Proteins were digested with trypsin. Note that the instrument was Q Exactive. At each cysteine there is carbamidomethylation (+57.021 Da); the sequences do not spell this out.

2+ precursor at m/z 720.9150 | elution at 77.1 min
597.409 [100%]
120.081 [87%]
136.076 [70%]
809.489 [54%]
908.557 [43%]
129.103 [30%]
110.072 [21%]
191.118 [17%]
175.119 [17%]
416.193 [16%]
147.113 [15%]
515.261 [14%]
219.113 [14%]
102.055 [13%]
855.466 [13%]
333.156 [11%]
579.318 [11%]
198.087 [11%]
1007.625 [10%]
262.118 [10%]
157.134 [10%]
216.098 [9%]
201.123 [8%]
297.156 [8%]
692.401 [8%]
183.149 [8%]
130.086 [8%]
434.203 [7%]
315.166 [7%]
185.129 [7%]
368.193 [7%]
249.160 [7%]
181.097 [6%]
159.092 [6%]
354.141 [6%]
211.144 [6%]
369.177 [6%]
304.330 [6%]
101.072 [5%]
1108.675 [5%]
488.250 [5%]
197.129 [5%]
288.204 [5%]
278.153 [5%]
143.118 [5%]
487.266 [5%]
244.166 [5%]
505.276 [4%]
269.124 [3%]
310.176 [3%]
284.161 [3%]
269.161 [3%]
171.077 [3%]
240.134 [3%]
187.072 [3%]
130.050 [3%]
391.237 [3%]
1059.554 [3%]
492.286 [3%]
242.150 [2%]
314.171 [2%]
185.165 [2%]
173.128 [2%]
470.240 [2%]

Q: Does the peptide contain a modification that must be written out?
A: No, there is none to report.

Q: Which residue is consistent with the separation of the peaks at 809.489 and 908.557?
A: The residue mass of valine (V) is 99.068, which matches the gap of 99.068.

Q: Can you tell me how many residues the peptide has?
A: 13 residues in total.

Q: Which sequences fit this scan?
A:
  FANTVVPDPIVIR [almost certain]

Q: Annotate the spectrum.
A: 597.41 (y5), 120.08 (F immonium), 809.49 (y7), 908.56 (y8), 191.12 (a2), 175.12 (y1), 416.19 (b4-H2O), 515.26 (b5-H2O), 219.11 (b2), 333.16 (b3), 198.09 (int NT-H2O), 1007.63 (y9), 216.10 (int NT), 201.12 (int TV), 297.16 (int NTV-H2O), 183.15 (int PI-CO), 434.20 (b4), 315.17 (int NTV), 211.14 (int PI), 1108.68 (y10), 197.13 (int VP), 288.20 (y2), 173.13 (int TV-CO)

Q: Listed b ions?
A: b2, b3 and b4.